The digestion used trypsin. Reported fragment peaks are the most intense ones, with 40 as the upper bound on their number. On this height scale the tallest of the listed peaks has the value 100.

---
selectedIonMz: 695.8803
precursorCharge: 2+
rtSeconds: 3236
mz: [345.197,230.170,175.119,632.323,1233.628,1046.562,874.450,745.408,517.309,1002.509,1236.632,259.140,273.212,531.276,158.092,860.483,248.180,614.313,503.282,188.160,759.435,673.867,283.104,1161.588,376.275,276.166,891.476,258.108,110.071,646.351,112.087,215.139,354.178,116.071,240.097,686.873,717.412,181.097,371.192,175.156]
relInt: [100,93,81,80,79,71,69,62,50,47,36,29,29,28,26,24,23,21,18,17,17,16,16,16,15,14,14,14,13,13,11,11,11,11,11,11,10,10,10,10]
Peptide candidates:
1) (+229.16)-DWTIEQITR (confidence 99%)
Monoisotopic mass: 1389.7455 Da; Error: +0.4 ppm; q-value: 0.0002; Order not fixed by the main ion series: none
Peak assignments: imm(R-NH3) (112.087), y1-NH3 (158.092), y1 (175.119), int TI (215.139), whole tag (230.170), int EQ-H2O (240.097), int EQ (258.108), y2-NH3 (259.140), y2 (276.166), b1 (345.197), int IEQ (371.192), a2 (503.282), y4 (517.309), b2 (531.276), b3-H2O (614.313), b3 (632.323), y5 (646.351), precursor-H2O^2 (686.873), a4 (717.412), b4 (745.408), y6 (759.435), y7 (860.483), b5 (874.450), b6 (1002.509), y8 (1046.562)